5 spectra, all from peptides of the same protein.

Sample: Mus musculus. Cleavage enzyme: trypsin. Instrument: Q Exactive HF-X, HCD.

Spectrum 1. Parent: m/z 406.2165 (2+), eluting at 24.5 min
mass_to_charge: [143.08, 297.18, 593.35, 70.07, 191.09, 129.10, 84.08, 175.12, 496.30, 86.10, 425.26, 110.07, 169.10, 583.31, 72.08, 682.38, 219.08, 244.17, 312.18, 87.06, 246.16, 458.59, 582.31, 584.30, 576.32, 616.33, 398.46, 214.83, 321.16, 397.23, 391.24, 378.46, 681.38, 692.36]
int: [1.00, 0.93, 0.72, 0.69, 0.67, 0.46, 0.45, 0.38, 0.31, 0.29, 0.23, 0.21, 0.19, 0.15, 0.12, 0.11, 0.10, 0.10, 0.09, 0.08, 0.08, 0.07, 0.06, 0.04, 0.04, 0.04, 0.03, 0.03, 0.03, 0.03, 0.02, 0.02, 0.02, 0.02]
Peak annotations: 70.07 (immonium P); 86.10 (immonium L/I); 110.07 (immonium H); 169.10 (internal PA); 175.12 (y1+); 191.09 (a2+); 219.08 (b2+); 297.18 (y5++); 312.18 (y2+); 425.26 (y3+); 496.30 (y4+); 576.32 (y5-NH3+); 593.35 (y5+)
Candidate: SMPALHR
Reliability: secure, 99%
Next best: none

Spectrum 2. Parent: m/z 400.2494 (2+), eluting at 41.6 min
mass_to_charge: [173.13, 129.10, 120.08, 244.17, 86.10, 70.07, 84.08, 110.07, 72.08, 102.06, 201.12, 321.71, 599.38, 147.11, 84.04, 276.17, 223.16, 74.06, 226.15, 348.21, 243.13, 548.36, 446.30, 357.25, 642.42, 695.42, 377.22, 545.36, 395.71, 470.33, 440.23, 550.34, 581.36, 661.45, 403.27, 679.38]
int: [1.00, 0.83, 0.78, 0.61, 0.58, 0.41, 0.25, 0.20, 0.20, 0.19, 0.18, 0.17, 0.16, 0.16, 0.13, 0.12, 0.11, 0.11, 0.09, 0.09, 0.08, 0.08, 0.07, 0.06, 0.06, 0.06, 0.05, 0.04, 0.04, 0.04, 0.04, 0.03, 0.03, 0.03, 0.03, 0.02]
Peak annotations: 70.07 (immonium P); 72.08 (immonium V); 74.06 (a1+); 84.04 (immonium E-H2O); 84.08 (immonium K-NH3); 86.10 (immonium L/I); 102.06 (immonium E); 129.10 (y1-H2O+); 147.11 (y1+); 173.13 (a2+); 201.12 (b2+); 226.15 (y2-H2O+); 243.13 (internal EL); 244.17 (y2+); 357.25 (y3+); 470.33 (y4+); 581.36 (y5-H2O+); 599.38 (y5+)
Candidate: TVELLPK
Reliability: secure, 99%
Next best: none
Apparently also in the isolation window: FKTPELAEEFKQK [z=4] - 276.17 (b2+); 377.22 (b3+); 403.27 (y3+); 550.34 (y4+); 679.38 (y5+)

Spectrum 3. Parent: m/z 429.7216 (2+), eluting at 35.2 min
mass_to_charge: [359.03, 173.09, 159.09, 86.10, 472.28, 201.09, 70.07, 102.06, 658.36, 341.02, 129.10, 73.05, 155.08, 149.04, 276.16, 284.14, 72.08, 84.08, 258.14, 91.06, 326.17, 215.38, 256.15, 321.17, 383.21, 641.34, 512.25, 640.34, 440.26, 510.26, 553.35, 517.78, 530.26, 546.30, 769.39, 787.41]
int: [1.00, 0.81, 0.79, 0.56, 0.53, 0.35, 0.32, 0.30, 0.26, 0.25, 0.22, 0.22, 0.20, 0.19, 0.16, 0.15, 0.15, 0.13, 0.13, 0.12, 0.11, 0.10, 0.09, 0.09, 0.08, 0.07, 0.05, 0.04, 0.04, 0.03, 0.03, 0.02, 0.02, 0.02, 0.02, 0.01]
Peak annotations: 70.07 (immonium P); 72.08 (immonium V); 84.08 (immonium K-NH3); 102.06 (immonium E); 129.10 (y1-H2O+); 159.09 (immonium W); 173.09 (a2+); 201.09 (b2+); 256.15 (internal WP-CO); 258.14 (y2-H2O+); 276.16 (y2+); 284.14 (internal WP); 321.17 (y5-NH3++); 326.17 (internal PVE); 383.21 (internal WPV); 472.28 (y4+); 512.25 (internal EWPV); 640.34 (y5-H2O+); 641.34 (y5-NH3+); 658.36 (y5+); 769.39 (y6-H2O+)
Candidate: AEWPVEK
Reliability: secure, 98%
Next best: none

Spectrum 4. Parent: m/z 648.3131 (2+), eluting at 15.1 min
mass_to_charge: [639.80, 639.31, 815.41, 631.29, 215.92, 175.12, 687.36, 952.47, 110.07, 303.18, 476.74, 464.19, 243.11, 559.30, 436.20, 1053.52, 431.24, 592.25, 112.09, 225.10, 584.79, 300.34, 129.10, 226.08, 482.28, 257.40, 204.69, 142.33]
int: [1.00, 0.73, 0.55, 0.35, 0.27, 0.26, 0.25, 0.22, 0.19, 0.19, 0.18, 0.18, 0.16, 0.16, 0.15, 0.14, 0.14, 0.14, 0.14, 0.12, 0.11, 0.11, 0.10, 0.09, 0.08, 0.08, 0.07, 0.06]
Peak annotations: 110.07 (immonium H); 112.09 (immonium R-NH3); 175.12 (y1+); 225.10 (b2-H2O+); 226.08 (b2-NH3+); 243.11 (b2+); 303.18 (y2+); 431.24 (y3+); 464.19 (b4-NH3+); 476.74 (y7++); 559.30 (y4+); 592.25 (b5-NH3+); 639.31 (p-H2O++); 639.80 (p-NH3++); 687.36 (y5+); 815.41 (y6+); 952.47 (y7+); 1053.52 (y8+)
Candidate: QNTHQQQQQR
Reliability: secure, 99%
Next best: none

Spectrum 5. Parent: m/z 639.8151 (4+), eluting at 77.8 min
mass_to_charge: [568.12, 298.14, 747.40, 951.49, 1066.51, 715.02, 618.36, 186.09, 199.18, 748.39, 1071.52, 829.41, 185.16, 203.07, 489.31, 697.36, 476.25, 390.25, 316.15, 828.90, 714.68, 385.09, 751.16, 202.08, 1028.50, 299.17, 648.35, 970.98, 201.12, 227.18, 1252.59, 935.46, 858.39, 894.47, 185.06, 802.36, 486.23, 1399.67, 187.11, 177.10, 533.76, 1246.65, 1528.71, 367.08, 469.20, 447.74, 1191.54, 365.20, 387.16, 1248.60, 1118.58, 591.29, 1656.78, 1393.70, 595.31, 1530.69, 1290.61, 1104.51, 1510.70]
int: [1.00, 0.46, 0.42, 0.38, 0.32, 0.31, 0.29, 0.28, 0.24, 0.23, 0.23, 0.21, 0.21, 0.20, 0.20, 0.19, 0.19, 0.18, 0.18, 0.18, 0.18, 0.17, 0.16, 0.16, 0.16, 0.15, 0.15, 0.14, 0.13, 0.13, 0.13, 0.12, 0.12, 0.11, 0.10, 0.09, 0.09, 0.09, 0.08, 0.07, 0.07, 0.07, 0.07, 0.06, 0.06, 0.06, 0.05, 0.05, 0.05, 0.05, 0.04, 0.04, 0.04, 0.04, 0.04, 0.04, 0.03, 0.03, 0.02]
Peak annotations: 185.06 (b2-H2O+); 186.09 (internal NA); 187.11 (internal VS); 201.12 (internal SI); 202.08 (internal SN); 203.07 (b2+); 298.14 (b3-H2O+); 316.15 (b3+); 365.20 (y6-H2O++); 387.16 (internal SNAN); 390.25 (y3+); 447.74 (y7++); 476.25 (y8++); 489.31 (y4+); 533.76 (y9++); 591.29 (internal KEFW); 618.36 (y5+); 714.68 (y18+++); 715.02 (y18+++ isotope); 747.40 (y6+); 828.90 (y13++); 829.41 (y13++ isotope); 894.47 (y7+); 935.46 (y15++); 951.49 (y8+); 970.98 (y16++); 1066.51 (y9+); 1071.52 (y18++); 1252.59 (y10+); 1399.67 (y11+); 1510.70 (y12-H2O+); 1528.71 (y12+)
Candidate: DSIVSNANVKEFWDGFEEVSKR
Reliability: secure, 99%
Next best: none

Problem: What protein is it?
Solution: Probable JmjC domain-containing histone demethylation protein 2C (Jmjd1c, Q69ZK6).